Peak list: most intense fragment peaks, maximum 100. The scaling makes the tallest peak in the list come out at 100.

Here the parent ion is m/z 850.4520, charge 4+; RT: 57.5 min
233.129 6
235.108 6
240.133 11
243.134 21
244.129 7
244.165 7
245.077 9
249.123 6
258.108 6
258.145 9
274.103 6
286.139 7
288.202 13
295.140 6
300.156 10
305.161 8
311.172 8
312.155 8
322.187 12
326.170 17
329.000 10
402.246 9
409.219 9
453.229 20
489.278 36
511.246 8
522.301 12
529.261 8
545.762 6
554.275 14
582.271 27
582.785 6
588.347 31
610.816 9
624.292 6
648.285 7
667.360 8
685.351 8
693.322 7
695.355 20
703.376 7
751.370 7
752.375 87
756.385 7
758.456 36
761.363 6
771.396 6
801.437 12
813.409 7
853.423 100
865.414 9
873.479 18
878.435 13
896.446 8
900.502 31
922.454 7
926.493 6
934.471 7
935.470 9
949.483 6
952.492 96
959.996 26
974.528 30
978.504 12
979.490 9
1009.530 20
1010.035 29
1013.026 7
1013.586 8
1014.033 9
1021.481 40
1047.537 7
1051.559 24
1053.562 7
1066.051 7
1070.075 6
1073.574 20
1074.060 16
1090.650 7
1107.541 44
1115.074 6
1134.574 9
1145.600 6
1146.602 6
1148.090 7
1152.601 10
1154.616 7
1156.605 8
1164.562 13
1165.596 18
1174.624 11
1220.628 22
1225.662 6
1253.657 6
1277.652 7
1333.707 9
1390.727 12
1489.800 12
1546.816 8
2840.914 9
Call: GTLHLNDNLEILGVK(+57.02)EDVQTTVVTGIEMFR
Certainty: 60%
Lower-ranked matches: GTLHLNDNLEILGVKE(+57.02)DVQTTVVTGIEMFR (10%); GTLHLNDNLEILGVKED(+57.02)VQTTVVTGIEMFR (5%)
The peaks do not settle the modification site.
Peak annotations for the leading candidate:
853.423 → y7
952.492 → y8
752.375 → y6
1107.541 → b10
1010.035 → b18(2+) isotope
582.271 → y4
959.996 → b17(2+)
1051.559 → y9
1220.628 → b11
243.134 → LE internal
695.355 → y5
1009.530 → b18(2+)
453.229 → y3
1165.596 → b21-H2O(2+)
554.275 → b10(2+)
322.187 → y2
978.504 → b9
522.301 → b5
1489.800 → b14
1390.727 → b13
240.133 → VTG-H2O internal
300.156 → GIE internal
1152.601 → y10
245.077 → ED internal
610.816 → b11(2+)
258.145 → VTG internal
935.470 → y8-NH3
409.219 → b4
865.414 → b8
1333.707 → b12
305.161 → y2-NH3
529.261 → VK(+57.02)ED internal
667.360 → b12(2+)
751.370 → b7
244.165 → a3
934.471 → y8-H2O
1115.074 → b20-H2O(2+)
545.762 → b10-NH3(2+)
1253.657 → y11

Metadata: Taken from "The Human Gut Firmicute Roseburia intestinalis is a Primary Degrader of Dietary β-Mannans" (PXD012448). Sample organism: Roseburia intestinalis L1-82. The sample: strain: L1-82; genome: PRJNA30005; medium: YCFA with 0.5% glucose; time: mid-exponential phase. Digestion enzyme: trypsin. Data were collected with HCD fragmentation on Q Exactive.